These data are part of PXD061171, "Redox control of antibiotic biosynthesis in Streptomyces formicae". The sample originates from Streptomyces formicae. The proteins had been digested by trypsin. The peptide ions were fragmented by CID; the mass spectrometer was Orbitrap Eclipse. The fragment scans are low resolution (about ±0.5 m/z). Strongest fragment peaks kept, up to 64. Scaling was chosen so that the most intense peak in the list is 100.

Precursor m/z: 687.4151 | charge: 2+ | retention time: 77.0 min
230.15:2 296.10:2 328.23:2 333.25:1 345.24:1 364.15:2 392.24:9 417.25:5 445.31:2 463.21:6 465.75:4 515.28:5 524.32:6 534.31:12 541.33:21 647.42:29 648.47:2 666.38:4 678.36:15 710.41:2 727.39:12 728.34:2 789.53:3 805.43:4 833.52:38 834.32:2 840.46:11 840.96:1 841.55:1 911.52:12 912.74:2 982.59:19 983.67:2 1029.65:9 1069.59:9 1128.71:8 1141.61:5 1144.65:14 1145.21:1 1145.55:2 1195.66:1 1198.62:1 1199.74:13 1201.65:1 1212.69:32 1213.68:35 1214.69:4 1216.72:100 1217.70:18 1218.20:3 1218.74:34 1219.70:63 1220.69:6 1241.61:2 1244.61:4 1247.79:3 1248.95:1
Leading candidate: (tmtpro)-SAALWPVVAR (prob. 99%)
Modified residues: a TMTpro tag on the N-terminus; Elemental formula: C58[13C]7H105N15[15N]2O15; Theoretical neutral mass: 1372.8152 Da; Precursor error: +0.4 ppm; Explained intensity: 38%; Cleavages seen: 8 of 9; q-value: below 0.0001; Species: Streptomyces formicae; Residues whose order the peaks leave open: P6-V7
Fragment assignments: 345.24 -> y3, 541.33 -> y5, 727.39 -> y6, 840.46 -> y7, 911.52 -> y8, 982.59 -> y9, 392.24 -> b1, 463.21 -> b2, 534.31 -> b3, 647.42 -> b4, 833.52 -> b5, 1029.65 -> b7, 1128.71 -> b8, 1199.74 -> b9, 524.32 -> y5-NH3, 445.31 -> b2-H2O, 805.43 -> a5, 678.36 -> precursor-H2O(2+), 648.47 -> b4 isotope, 728.34 -> y6 isotope, 834.32 -> b5 isotope, 983.67 -> y9 isotope